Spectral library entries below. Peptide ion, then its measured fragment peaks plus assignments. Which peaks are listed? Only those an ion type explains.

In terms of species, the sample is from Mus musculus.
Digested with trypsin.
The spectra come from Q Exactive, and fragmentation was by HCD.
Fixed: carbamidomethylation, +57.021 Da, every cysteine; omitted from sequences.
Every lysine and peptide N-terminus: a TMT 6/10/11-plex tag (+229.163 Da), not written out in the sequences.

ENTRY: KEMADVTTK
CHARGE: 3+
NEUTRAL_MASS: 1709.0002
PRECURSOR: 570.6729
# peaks
• (230.17,85) [cleaved tag]
• (294.22,6) [b1^2]
• (358.74,24) [b2^2]
• (376.28,36) [y1]
• (424.26,13) [b3^2]
• (459.78,9) [b4^2]
• (477.32,23) [y2]
• (517.29,100) [b5^2]
• (564.67,5) [prec-H2O^3]
• (566.83,10) [b6^2]
• (578.37,32) [y3]
• (587.43,4) [b1]
• (608.35,4) [b7-H2O^2]
• (617.35,6) [b7^2]
• (677.44,24) [y4]
• (775.45,11) [y5-NH3]
• (792.47,8) [y5]
• (863.50,8) [y6]
• (994.55,9) [y7]
• (1033.58,22) [b5]
• (1123.58,7) [y8]
• (1132.65,7) [b6]
$$$$
How sure: 99%

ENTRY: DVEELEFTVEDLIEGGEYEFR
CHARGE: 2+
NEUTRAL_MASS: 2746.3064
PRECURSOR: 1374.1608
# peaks
• (120.08,7) [imm F]
• (136.08,6) [imm Y]
• (158.09,10) [y1-NH3]
• (175.12,27) [y1]
• (230.17,41) [cleaved tag]
• (244.09,6) [internal-EGG]
• (293.11,8) [internal-EY]
• (305.16,13) [y2-NH3]
• (322.19,49) [y2]
• (344.15,4) [internal-VED]
• (345.20,100) [b1]
• (358.16,7) [internal-VEE]
• (416.27,26) [a2]
• (444.27,33) [b2]
• (445.19,6) [internal-TVED]
• (477.24,5) [internal-EFTV]
• (545.32,15) [a3]
• (573.31,55) [b3]
• (597.27,6) [y4-NH3]
• (614.29,24) [y4]
• (674.36,33) [a4]
• (702.35,87) [b4]
• (787.44,13) [a5]
• (815.43,35) [b5]
• (857.38,45) [y7]
• (944.48,63) [b6]
• (986.42,13) [y8]
• (1091.55,19) [b7]
• (1099.50,10) [y9]
• (1164.59,6) [a8]
• (1174.59,9) [b8-H2O]
• (1192.58,11) [b8]
• (1212.59,60) [y10]
• (1327.62,11) [y11]
• (1456.66,6) [y12]
• (1535.72,7) [b11]
• (1555.72,7) [y13]
$$$$
How sure: 99%